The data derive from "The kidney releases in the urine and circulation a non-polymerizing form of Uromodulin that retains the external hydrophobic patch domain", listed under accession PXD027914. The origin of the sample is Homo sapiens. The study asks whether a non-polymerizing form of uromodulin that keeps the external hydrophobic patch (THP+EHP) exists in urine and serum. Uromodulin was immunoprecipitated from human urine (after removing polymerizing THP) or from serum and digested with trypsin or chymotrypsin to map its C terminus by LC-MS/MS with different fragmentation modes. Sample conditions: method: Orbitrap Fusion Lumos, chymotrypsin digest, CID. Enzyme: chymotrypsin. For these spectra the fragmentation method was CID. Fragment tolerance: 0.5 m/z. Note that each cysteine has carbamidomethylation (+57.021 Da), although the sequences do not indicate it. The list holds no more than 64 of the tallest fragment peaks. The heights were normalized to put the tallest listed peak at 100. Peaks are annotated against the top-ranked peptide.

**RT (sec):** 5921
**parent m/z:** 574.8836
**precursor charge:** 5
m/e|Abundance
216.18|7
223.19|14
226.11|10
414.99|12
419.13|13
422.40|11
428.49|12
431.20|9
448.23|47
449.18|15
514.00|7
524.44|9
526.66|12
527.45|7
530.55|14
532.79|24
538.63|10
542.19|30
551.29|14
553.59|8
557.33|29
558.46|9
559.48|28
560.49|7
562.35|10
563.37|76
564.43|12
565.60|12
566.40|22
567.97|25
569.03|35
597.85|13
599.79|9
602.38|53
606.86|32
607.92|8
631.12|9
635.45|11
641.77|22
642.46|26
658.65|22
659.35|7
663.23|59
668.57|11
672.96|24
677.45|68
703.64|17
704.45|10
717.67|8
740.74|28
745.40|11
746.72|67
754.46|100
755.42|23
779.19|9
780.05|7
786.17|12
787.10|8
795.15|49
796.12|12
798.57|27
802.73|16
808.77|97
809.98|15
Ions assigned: 223.19 y2 +GF | 448.23 y4 +PQ | 795.15 y14²⁺ | 798.57 b14²⁺ | 431.20 y4-NH3 | 746.72 y13²⁺ or b20³⁺ | 449.18 y4+i
Sequences that fit:
* RHGDRSPIDTFPTDPIKESSWPQGF: high
Chemical formula: C128H188N36O40
Mass error: +1.1 ppm
Bond coverage: 4 of 24
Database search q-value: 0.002
From protein: Prostatic acid phosphatase (ACP3, P15309)
Location: 43-67
Protein's organism: Homo sapiens
Order taken from the database: R1-F11, P12-D14, P15-W21, P22-Q23, G24-F25